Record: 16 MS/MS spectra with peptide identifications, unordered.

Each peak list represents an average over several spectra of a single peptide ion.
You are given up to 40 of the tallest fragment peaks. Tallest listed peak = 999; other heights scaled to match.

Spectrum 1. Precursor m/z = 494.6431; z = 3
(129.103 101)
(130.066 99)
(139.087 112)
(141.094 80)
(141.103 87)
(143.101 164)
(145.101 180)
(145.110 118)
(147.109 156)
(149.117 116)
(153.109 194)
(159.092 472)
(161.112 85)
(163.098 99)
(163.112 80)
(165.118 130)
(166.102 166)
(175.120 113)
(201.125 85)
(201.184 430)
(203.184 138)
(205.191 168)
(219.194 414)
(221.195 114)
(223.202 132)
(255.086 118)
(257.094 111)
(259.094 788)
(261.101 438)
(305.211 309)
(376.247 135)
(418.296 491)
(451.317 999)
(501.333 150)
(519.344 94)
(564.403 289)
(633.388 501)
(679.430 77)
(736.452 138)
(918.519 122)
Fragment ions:
y1+ +K(+304.21): 451.317
y2+ +L: 564.403
y3+ +D: 679.430
y4+ +G: 736.452
b1+ +(+304.21)-I: 418.296
b2+ +T: 519.344
b3+ +N: 633.388
b6+ +LGD: 918.519
b2-H2O+: 501.333
cleaved tag: 305.211
Possible identities:
1. (+304.21)-ITNLGDLK(+304.21) [0.99]
PTMs: an iTRAQ 8-plex tag on the N-terminus and an iTRAQ 8-plex tag on K8
Cleavages seen: 7 of 7
Protein match: Riboflavin synthase (ribC, P0AFU8)

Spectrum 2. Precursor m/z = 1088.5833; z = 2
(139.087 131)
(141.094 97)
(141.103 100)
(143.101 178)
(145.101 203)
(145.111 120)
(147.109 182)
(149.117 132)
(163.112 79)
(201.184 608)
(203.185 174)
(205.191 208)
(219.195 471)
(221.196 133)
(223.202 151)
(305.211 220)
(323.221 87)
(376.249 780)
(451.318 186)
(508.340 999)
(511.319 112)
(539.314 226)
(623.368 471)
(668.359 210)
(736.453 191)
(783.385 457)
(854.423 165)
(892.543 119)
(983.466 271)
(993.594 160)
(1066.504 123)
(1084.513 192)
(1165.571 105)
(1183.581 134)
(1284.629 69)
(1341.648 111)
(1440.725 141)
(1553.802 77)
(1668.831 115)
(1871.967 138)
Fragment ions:
y1+ +K(+304.21): 451.318
y2+ +G: 508.340
y3+ +N(+0.98): 623.368
y4+ +I: 736.453
y6+ +GV: 892.543
y7+ +T: 993.594
b1+ +(+304.21)-A: 376.249
b2+ +Y: 539.314
b3+ +E: 668.359
b4+ +D: 783.385
b5+ +A: 854.423
b6+ +E: 983.466
b7+ +T: 1084.513
b8+ +V: 1183.581
b9+ +T: 1284.629
b10+ +G: 1341.648
b11+ +V: 1440.725
b12+ +I: 1553.802
b13+ +N(+0.98): 1668.831
b7-H2O+: 1066.504
b8-H2O+: 1165.571
a2+: 511.319
cleaved tag: 305.211
Possible identities:
1. (+304.21)-AYEDAETVTGVIN(+0.98)GK(+304.21) [0.99]
PTMs: an iTRAQ 8-plex tag on the N-terminus, deamidation on N13 and an iTRAQ 8-plex tag on K15
Cleavages seen: 14 of 14
Protein match: Small ribosomal subunit protein bS1 (rpsA, P0AG67)

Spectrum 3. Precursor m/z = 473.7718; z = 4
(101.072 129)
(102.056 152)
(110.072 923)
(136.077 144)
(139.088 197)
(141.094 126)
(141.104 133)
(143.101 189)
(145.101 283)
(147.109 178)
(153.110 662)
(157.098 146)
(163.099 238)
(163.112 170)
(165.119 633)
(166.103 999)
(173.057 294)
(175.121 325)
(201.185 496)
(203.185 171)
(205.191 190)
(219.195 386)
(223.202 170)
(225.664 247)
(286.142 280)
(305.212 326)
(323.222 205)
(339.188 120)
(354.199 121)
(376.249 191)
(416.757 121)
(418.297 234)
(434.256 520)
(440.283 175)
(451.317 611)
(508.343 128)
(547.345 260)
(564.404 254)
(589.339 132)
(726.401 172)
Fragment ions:
y1+ +R: 175.121
y5+: 589.339
y6+ +H: 726.401
b1+ +(+304.21)-E: 434.256
b2+ +L: 547.345
immonium E: 102.056
immonium H: 110.072
cleaved tag: 305.212
Possible identities:
1. (+304.21)-ELLAALNHHETALR [0.90]
PTMs: an iTRAQ 8-plex tag on the N-terminus
Cleavages seen: 5 of 13
Protein match: Porphobilinogen deaminase (hemC, P06983)

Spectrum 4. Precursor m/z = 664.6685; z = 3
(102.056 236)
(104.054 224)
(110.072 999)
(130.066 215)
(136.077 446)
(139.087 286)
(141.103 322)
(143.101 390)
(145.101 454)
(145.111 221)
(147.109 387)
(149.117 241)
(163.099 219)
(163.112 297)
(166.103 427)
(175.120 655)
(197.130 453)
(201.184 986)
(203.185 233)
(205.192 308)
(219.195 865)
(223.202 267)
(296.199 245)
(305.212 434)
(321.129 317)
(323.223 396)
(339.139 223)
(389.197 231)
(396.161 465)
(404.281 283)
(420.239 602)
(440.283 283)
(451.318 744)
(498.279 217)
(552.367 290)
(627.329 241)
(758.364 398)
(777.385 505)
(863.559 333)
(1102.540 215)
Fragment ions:
y1+ +R: 175.120
y4+ +VSH: 498.279
y5+ +E: 627.329
y6+ +M: 758.364
y10+: 1102.540
b1+ +(+304.21)-D: 420.239
b4+ +WNG: 777.385
immonium E: 102.056
immonium M: 104.054
immonium H: 110.072
cleaved tag: 305.212
Possible identities:
1. (+304.21)-DWNGLGTSVMEVSHR [0.99]
PTMs: an iTRAQ 8-plex tag on the N-terminus
Cleavages seen: 7 of 14
Protein match: Phosphoserine aminotransferase (serC, P23721)

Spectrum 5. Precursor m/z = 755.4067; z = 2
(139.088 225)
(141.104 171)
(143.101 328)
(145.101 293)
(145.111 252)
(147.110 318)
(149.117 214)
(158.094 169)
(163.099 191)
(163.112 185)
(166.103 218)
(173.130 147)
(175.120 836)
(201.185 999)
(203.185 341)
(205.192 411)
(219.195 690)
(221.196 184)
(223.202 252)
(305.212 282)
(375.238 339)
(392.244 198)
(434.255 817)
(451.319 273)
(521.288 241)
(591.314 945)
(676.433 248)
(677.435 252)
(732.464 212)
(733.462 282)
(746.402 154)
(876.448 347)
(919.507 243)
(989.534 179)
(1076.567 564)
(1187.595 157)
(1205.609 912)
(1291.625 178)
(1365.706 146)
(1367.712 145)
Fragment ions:
y1+ +R: 175.120
y3+ +SI: 375.238
y5+ +SE: 591.314
y8+ +GLD: 876.448
y9+ +L: 989.534
y10+ +S: 1076.567
b1+ +(+304.21)-E: 434.255
b2+ +S: 521.288
b6+: 919.507
y1-NH3+: 158.094
precursor-H2O++: 746.402
cleaved tag: 305.212
Possible identities:
1. (+304.21)-ESLGLDSESIR [0.99]
PTMs: an iTRAQ 8-plex tag on the N-terminus
Cleavages seen: 6 of 10
Protein match: Dipeptidyl carboxypeptidase (dcp, P24171)

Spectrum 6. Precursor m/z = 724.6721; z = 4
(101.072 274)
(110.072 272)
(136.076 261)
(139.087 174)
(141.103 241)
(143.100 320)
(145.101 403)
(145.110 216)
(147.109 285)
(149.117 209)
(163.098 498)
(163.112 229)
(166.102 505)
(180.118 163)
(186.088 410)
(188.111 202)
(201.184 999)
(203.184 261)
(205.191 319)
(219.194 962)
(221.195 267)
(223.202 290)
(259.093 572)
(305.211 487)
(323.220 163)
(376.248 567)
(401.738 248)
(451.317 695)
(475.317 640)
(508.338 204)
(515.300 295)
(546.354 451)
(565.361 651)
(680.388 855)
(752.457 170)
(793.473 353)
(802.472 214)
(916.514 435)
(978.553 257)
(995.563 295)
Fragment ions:
y1+ +K(+304.21): 451.317
y2+ +G: 508.338
y3+ +G: 565.361
y4+ +D: 680.388
y5+ +I: 793.473
b1+ +(+304.21)-A: 376.248
b2+ +V: 475.317
b3+ +A: 546.354
b6+ +GQA: 802.472
b7+ +N: 916.514
b14++: 995.563
immonium Q: 101.072
cleaved tag: 305.211
Possible identities:
1. (+304.21)-AVAGQANLLDK(+304.21)DGQIIDGGK(+304.21) [0.99]
PTMs: an iTRAQ 8-plex tag on the N-terminus, an iTRAQ 8-plex tag on K11 and an iTRAQ 8-plex tag on K20
Cleavages seen: 11 of 19
Protein match: Guanine/hypoxanthine permease GhxP (ghxP, P0AF52)

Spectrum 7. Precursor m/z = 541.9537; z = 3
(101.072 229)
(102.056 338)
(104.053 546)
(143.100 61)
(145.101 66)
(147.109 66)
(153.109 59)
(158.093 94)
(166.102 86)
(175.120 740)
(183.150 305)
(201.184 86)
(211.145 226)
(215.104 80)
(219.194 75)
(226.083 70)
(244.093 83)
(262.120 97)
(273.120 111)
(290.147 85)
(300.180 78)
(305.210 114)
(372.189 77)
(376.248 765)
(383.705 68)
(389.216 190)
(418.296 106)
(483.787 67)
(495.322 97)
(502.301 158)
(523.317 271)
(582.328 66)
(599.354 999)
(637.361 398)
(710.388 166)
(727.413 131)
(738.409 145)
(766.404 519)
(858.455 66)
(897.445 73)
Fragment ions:
y1+ +R: 175.120
y2+ +D: 290.147
y3+ +V: 389.216
y4+ +I: 502.301
y5+ +P: 599.354
y5++: 300.180
y6+ +Q: 727.413
y7+ +M: 858.455
b1+ +(+304.21)-A: 376.248
b2+ +F: 523.317
b3+ +N: 637.361
b4+ +E: 766.404
b5+ +M: 897.445
y1-NH3+: 158.093
y2-NH3+: 273.120
y3-NH3+: 372.189
y5-NH3+: 582.328
y6-NH3+: 710.388
a2+: 495.322
a4+: 738.409
PI-CO internal: 183.150
PI internal: 211.145
VD internal: 215.104
NE-H2O internal: 226.083
NE internal: 244.093
FN internal: 262.120
immonium Q: 101.072
immonium E: 102.056
immonium M: 104.053
cleaved tag: 305.210
Possible identities:
1. (+304.21)-AFNEMQPIVDR [0.99]
PTMs: an iTRAQ 8-plex tag on the N-terminus
Cleavages seen: 10 of 10
Protein match: Small ribosomal subunit protein bS20 (rpsT, P0A7U7)

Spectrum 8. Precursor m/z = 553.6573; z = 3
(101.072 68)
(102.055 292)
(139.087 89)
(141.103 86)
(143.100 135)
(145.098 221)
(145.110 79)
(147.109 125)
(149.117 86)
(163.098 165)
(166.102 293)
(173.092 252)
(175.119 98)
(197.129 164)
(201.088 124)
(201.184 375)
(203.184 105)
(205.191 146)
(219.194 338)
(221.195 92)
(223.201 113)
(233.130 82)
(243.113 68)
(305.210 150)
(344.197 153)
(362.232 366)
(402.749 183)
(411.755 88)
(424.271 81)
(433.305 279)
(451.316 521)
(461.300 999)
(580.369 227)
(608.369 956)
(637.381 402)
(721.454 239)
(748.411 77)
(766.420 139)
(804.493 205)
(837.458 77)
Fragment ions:
y1+ +K(+304.21): 451.316
y3+ +GE: 637.381
y4+ +E: 766.420
y5+ +A: 837.458
b1+ +(+304.21)-G: 362.232
b2+ +V: 461.300
b3+ +F: 608.369
b4+ +L: 721.454
y4-H2O+: 748.411
b5-H2O+: 804.493
a2+: 433.305
TA-CO internal: 145.098
TA internal: 173.092
AE internal: 201.088
immonium E: 102.055
cleaved tag: 305.210
Possible identities:
1. (+304.21)-GVFLTAEGEK(+304.21) [0.99]
PTMs: an iTRAQ 8-plex tag on the N-terminus and an iTRAQ 8-plex tag on K10
Cleavages seen: 8 of 9
Protein match: Transcriptional regulator MntR (mntR, P0A9F1)

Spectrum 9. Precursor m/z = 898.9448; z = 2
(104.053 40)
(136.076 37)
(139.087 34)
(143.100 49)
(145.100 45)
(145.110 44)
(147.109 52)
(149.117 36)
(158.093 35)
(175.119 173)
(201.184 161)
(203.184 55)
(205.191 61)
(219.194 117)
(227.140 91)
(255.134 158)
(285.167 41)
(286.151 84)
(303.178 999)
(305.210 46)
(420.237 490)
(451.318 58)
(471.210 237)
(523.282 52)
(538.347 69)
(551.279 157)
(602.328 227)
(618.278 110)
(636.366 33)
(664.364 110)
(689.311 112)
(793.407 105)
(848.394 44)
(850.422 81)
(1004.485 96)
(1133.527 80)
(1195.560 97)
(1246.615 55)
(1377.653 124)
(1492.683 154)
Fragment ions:
y1+ +R: 175.119
y2+ +Q: 303.178
y5+ +IAD: 602.328
y7+ +MD: 848.394
y9+ +GV: 1004.485
y10+ +E: 1133.527
y11+ +L: 1246.615
y12+ +M: 1377.653
b1+ +(+304.21)-D: 420.237
b2+ +M: 551.279
b3+ +L: 664.364
b4+ +E: 793.407
b5+ +G: 850.422
b8+ +VMD: 1195.560
y1-NH3+: 158.093
y2-H2O+: 285.167
y2-NH3+: 286.151
a2+: 523.282
a3+: 636.366
immonium M: 104.053
cleaved tag: 305.210
Possible identities:
1. (+304.21)-DMLEGVMDIADQR [0.99]
PTMs: an iTRAQ 8-plex tag on the N-terminus
Cleavages seen: 9 of 12
Protein match: Magnesium and cobalt efflux protein CorC (corC, P0AE78)

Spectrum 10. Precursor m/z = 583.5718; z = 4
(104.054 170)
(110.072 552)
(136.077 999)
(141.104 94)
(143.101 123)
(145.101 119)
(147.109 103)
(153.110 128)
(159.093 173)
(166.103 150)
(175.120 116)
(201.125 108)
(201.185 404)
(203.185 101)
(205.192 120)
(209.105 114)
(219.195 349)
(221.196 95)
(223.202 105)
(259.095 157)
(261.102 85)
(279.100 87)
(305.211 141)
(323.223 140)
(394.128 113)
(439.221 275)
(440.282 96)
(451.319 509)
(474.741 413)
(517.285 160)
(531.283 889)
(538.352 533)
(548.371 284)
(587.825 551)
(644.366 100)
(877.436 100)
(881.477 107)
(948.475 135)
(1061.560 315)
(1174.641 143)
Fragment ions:
y1+ +K(+304.21): 451.319
y2+ +S: 538.352
b5+: 877.436
b5++: 439.221
b6+ +A: 948.475
b6++: 474.741
b7+ +L: 1061.560
b7++: 531.283
b8+ +I: 1174.641
b8++: 587.825
b9++ +I: 644.366
LS internal: 201.125
YD internal: 279.100
YDD internal: 394.128
immonium Y: 136.077
cleaved tag: 305.211
Possible identities:
1. (+304.21)-DRGEDALIIYDDLSK(+304.21) [0.99]
PTMs: an iTRAQ 8-plex tag on the N-terminus and an iTRAQ 8-plex tag on K15
Cleavages seen: 7 of 14
Protein match: ATP synthase subunit alpha (atpA, P0ABB0)

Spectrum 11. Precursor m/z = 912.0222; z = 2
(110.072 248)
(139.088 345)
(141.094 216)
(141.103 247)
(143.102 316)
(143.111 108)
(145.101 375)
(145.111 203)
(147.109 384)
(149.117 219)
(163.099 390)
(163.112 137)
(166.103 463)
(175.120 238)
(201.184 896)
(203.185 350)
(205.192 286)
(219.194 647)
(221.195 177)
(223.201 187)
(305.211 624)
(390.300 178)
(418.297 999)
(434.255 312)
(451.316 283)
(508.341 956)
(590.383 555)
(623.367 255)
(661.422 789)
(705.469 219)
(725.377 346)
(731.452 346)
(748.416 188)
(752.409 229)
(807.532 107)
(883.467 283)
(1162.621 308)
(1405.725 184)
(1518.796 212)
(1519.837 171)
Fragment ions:
y1+ +K(+304.21): 451.316
y2+ +G: 508.341
y3+ +N(+0.98): 623.367
y4+ +E: 752.409
y8+: 1162.621
y11+ +TAA: 1405.725
b1+ +(+304.21)-I: 418.297
b3+ +TA: 590.383
b4+ +A: 661.422
a1+: 390.300
cleaved tag: 305.211
Possible identities:
1. (+304.21)-ITAAPVVDEN(+0.98)GK(+304.21) [0.99]
PTMs: an iTRAQ 8-plex tag on the N-terminus, deamidation on N10 and an iTRAQ 8-plex tag on K12
Cleavages seen: 7 of 11
Protein match: Arabinose 5-phosphate isomerase GutQ (gutQ, P17115)

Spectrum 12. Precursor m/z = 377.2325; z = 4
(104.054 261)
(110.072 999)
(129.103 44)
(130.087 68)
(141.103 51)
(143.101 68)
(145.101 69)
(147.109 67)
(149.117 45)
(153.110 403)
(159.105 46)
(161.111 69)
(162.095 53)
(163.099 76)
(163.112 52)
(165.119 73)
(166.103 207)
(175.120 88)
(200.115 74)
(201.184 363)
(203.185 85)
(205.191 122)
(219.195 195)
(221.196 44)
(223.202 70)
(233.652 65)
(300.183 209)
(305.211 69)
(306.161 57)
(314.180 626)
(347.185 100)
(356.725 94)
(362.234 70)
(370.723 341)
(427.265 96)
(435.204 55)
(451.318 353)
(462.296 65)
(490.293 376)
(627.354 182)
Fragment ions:
y1+ +K(+304.21): 451.318
b1+ +(+304.21)-G: 362.234
b2+ +Q: 490.293
b3+ +H: 627.354
b3++: 314.180
b4++ +L: 370.723
b5++ +L: 427.265
a2+: 462.296
immonium M: 104.054
immonium H: 110.072
cleaved tag: 305.211
Possible identities:
1. (+304.21)-GQHLLAMK(+304.21) [0.99]
PTMs: an iTRAQ 8-plex tag on the N-terminus and an iTRAQ 8-plex tag on K8
Cleavages seen: 6 of 7
Protein match: Universal stress protein E (uspE, P0AAC0)

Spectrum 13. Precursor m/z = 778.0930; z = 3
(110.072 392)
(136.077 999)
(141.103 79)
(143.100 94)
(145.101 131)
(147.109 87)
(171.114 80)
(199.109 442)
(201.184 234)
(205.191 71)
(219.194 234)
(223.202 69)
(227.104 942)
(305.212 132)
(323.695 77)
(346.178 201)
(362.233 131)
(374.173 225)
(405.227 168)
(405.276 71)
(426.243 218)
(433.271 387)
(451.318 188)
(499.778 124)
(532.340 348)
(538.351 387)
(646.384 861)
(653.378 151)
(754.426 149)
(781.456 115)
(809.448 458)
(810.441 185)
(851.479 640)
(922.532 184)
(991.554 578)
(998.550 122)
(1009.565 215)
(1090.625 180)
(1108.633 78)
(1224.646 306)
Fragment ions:
y1+ +K(+304.21): 451.318
y2+ +S: 538.351
y3+ +D: 653.378
y4+ +T: 754.426
y5+ +P: 851.479
y5++: 426.243
y6+ +F: 998.550
y6++: 499.778
y8+ +PE: 1224.646
b1+ +(+304.21)-G: 362.233
b2+ +A: 433.271
b3+ +V: 532.340
b4+ +N: 646.384
b5+ +Y: 809.448
b6+ +L: 922.532
b7+ +S: 1009.565
b8+ +V: 1108.633
b7-H2O+: 991.554
b8-H2O+: 1090.625
a2+: 405.276
a5+: 781.456
AV internal: 171.114
PT internal: 199.109
PE internal: 227.104
FPT internal: 346.178
PEF internal: 374.173
immonium Y: 136.077
cleaved tag: 305.212
b5+ isotope: 810.441
Possible identities:
1. (+304.21)-GAVNYLSVPEFPTDSK(+304.21) [0.99]
PTMs: an iTRAQ 8-plex tag on the N-terminus and an iTRAQ 8-plex tag on K16
Cleavages seen: 14 of 15
Protein match: Hydrogenase-2 large chain (hybC, P0ACE0)

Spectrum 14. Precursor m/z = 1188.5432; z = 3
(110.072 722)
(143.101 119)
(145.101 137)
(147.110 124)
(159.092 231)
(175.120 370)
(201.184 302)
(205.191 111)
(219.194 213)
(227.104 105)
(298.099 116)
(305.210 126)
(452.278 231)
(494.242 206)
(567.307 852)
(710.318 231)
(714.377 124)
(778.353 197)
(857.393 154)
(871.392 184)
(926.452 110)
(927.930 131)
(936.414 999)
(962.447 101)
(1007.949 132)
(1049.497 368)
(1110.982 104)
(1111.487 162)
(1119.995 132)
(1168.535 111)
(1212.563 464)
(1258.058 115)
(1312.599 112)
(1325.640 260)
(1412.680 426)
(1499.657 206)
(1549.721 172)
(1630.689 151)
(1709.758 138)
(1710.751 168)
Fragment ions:
y1+ +R: 175.120
y4+ +SMT: 494.242
y6+ +SE: 710.318
y8+ +PE: 936.414
y9+ +L: 1049.497
y10+ +Y: 1212.563
y11+ +L: 1325.640
y12+ +S: 1412.680
y13+ +H: 1549.721
y14+ +C(+57.02): 1709.758
b1+ +(+304.21)-F: 452.278
b2+ +D: 567.307
b3+ +F: 714.377
b5+ +PD: 926.452
b8+ +RDD: 1312.599
b10++ +EN: 778.353
b11++ +W: 871.392
b12++ +L: 927.930
b13++ +C(+57.02): 1007.949
b15++ +HS: 1119.995
b17++ +LY: 1258.058
b15-H2O++: 1110.982
b15-NH3++: 1111.487
PE internal: 227.104
C(+57.02)H internal: 298.099
immonium H: 110.072
immonium W: 159.092
cleaved tag: 305.210
y14+ isotope: 1710.751
Possible identities:
1. (+304.21)-FDFPDRDDENWLC(+57.02)HSLYLPESESMTR [0.99]
PTMs: an iTRAQ 8-plex tag on the N-terminus and carbamidomethylation on C13
Cleavages seen: 17 of 25
Protein match: Succinate dehydrogenase flavoprotein subunit (sdhA, P0AC41)

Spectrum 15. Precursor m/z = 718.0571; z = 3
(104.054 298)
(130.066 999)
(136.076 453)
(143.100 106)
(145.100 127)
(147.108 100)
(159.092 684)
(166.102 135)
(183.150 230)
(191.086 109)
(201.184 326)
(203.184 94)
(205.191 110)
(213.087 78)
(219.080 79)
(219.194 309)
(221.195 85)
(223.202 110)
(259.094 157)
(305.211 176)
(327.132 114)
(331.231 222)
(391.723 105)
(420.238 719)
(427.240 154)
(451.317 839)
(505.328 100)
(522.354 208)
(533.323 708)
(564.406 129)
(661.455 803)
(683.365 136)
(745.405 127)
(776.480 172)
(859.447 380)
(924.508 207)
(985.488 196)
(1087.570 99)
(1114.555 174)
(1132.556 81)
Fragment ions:
y1+ +K(+304.21): 451.317
y2+ +I: 564.406
y3+ +P: 661.455
y3++: 331.231
y4+ +D: 776.480
b1+ +(+304.21)-D: 420.238
b2+ +I: 533.323
b4+ +PD: 745.405
b5+ +N: 859.447
b7+ +WS: 1132.556
b7-H2O+: 1114.555
a2+: 505.328
SM-CO internal: 191.086
PD internal: 213.087
SM internal: 219.080
PDN internal: 327.132
immonium M: 104.054
immonium W: 159.092
cleaved tag: 305.211
Possible identities:
1. (+304.21)-DIPDNWSMLDPIK(+304.21) [0.99]
PTMs: an iTRAQ 8-plex tag on the N-terminus and an iTRAQ 8-plex tag on K13
Cleavages seen: 9 of 12
Protein match: Biodegradative arginine decarboxylase (adiA, P28629)

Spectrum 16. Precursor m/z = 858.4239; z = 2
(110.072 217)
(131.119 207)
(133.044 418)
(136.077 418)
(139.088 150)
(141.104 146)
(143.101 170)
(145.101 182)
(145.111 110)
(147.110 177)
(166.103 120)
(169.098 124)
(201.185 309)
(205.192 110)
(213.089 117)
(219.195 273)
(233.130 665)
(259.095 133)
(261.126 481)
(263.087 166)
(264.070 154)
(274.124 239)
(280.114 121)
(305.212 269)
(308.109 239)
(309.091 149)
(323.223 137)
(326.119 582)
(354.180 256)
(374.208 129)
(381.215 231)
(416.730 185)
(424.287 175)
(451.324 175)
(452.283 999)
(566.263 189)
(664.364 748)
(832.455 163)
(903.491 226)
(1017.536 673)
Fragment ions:
y2+ +C(+57.02)F: 326.119
b1+ +(+304.21)-F: 452.283
b3+ +PD: 664.364
b5+ +PA: 832.455
b6+ +A: 903.491
b7+ +N: 1017.536
y2-H2O+: 308.109
a1+: 424.287
PAAN internal: 354.180
PYL internal: 374.208
PDPAAN internal: 566.263
immonium C(cam): 133.044
immonium Y: 136.077
cleaved tag: 305.212
Possible identities:
1. (+304.21)-FPDPAANPYLC(+57.02)F [0.99]
PTMs: an iTRAQ 8-plex tag on the N-terminus and carbamidomethylation on C11
Cleavages seen: 6 of 11
Protein match: Glutamine synthetase (glnA, P0A9C5)

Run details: Sample: Escherichia coli. Ions fragmented via HCD.